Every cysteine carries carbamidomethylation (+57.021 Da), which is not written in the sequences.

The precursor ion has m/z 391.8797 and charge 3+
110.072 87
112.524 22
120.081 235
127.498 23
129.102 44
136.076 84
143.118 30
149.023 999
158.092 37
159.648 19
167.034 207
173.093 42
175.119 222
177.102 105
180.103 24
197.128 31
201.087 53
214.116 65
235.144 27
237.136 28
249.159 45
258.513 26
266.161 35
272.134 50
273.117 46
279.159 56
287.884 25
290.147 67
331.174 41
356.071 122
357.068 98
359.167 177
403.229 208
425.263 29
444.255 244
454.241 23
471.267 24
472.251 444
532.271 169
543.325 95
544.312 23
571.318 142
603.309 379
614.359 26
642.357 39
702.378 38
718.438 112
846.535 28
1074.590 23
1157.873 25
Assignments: y1-17 158.092, y1 175.119, b2 272.134, y2-17 273.117, y2 290.147, a3 331.174, b3 359.167, y3 403.229, a4 444.255, b4-18 454.241, b4 472.251, y4 532.271, a5 543.325, b5 571.318, y5 603.309, a6 614.359, b6 642.357, y6 702.378
Shortlist: {"RDSIVAELDR": "99%"}
Mods: none
Matched intensity: 47%
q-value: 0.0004
Order taken from the database: R1-D2

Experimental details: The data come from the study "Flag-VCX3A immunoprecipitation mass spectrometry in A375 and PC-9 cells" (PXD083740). The sample originates from Homo sapiens. The study identifies proteins associated with VCX3A in the nuclei of A375 melanoma and PC-9 lung adenocarcinoma cells. Cells carrying a doxycycline-inducible 3xFlag-VCX3A construct were grown with or without doxycycline, and the uninduced samples served as matched anti-Flag immunoprecipitation controls. Enzymatic digestion was performed using trypsin. Tandem mass spectra were obtained on Q Exactive HF by means of HCD fragmentation.